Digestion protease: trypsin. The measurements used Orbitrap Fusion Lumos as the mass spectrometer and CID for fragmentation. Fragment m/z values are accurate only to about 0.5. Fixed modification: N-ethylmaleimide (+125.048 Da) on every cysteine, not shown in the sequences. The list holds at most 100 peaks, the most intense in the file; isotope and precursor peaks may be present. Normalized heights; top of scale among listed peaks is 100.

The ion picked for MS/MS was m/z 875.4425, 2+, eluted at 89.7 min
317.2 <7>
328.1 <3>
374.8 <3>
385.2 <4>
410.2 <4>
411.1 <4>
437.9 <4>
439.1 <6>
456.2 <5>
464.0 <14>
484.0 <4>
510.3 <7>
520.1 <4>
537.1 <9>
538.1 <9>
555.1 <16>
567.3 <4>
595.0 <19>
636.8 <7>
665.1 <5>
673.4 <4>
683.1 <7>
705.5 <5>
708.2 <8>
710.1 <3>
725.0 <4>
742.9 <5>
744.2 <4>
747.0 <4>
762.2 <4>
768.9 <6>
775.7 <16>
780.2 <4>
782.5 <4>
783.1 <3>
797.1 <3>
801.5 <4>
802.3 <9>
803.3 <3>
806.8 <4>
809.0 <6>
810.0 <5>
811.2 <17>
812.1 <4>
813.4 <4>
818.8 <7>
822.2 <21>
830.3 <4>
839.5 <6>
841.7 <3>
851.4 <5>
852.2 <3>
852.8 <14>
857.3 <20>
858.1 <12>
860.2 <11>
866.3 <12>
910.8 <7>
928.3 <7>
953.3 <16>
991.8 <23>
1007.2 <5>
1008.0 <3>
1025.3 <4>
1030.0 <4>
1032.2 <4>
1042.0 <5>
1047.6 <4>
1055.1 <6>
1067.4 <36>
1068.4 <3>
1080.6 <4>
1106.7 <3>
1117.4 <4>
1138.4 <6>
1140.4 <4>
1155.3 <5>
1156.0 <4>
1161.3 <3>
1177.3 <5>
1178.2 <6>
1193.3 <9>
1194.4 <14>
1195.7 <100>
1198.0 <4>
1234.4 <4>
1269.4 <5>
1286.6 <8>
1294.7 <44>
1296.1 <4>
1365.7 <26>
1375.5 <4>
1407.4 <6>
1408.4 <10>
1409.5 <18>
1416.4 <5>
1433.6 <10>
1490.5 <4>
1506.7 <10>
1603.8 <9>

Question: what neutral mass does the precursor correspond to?
It is 1748.870 Da, since (m/z − 1.00728) × 2 gives that value.

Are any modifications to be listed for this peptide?
No.

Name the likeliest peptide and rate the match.
1. GAAGQAVQNMNLMFGLK: 0.99

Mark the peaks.
y3 at 317.2, b6-NH3 at 439.1, b6 at 456.2, y4 at 464.0, b7-H2O at 537.1, b7-NH3 at 538.1, b7 at 555.1, y5 at 595.0, y6 at 708.2, y14²⁺ at 775.7, b9-NH3 at 780.2, b9 at 797.1, y15²⁺ at 811.2, y7 at 822.2, precursor-H2O²⁺ at 866.3, b10 at 928.3, y8 at 953.3, b11-NH3 at 1025.3, y9 at 1067.4, y9 M+1 at 1068.4, b12-NH3 at 1138.4, b12 at 1155.3, y10 at 1195.7, b13-NH3 at 1269.4, b13 at 1286.6, y11 at 1294.7, y12 at 1365.7, b14-NH3 at 1416.4, b14 at 1433.6, b15 at 1490.5, b16 at 1603.8

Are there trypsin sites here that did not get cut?
It has none.

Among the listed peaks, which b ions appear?
b6, b7, b9, b10, b12, b13, b14, b15 and b16.

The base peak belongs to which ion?
m/z 1195.7 = y10; the last 10 residues (QNMNLMFGLK), charge 1+.